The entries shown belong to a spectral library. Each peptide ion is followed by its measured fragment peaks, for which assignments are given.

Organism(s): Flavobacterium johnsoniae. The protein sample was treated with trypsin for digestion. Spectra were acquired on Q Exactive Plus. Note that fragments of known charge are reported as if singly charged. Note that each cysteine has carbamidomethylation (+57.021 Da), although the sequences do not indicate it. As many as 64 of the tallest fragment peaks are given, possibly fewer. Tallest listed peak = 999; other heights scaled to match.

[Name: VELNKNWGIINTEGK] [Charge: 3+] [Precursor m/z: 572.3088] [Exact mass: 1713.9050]
120.081 210
122.286 66
129.102 617 y1-H2O
130.065 219
136.075 205
139.949 70
143.118 164
147.112 191 y1
159.091 156 imm. W
167.117 133
169.096 84
175.119 87
179.544 70
185.128 141
201.123 927 a2
204.134 386 y2
211.143 77
228.133 135 internal LN
229.118 737 b2
243.144 89 internal NK
254.148 84
264.133 216
272.171 648
282.143 173
301.128 83 internal NW
363.204 77
379.710 257
384.160 80
434.224 308 y4
530.669 82
548.267 424 y5
661.353 999 y6
696.345 97
698.371 105
743.904 101 y13^2
758.409 560
774.437 94 y7
808.926 159
831.456 479 y8
845.444 395
1017.534 225 y9
1131.586 239 y10
1579.254 101
1757.293 103
Match confidence: very strong, 99%

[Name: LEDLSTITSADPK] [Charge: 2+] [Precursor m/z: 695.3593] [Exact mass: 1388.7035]
97.745 246
102.056 160 imm. E
120.081 150
129.102 287 y1-H2O
129.575 98
130.087 156 y1-NH3
136.076 473
147.113 151 y1
215.139 999 a2
241.758 92
243.134 457 b2
244.164 782 y2
358.160 782 b3
375.153 103 internal TSAD
470.882 107
489.234 202
618.307 210 y6
919.466 749 y9
1032.555 142 y10
1147.583 127 y11
1187.799 107
Match confidence: very strong, 99%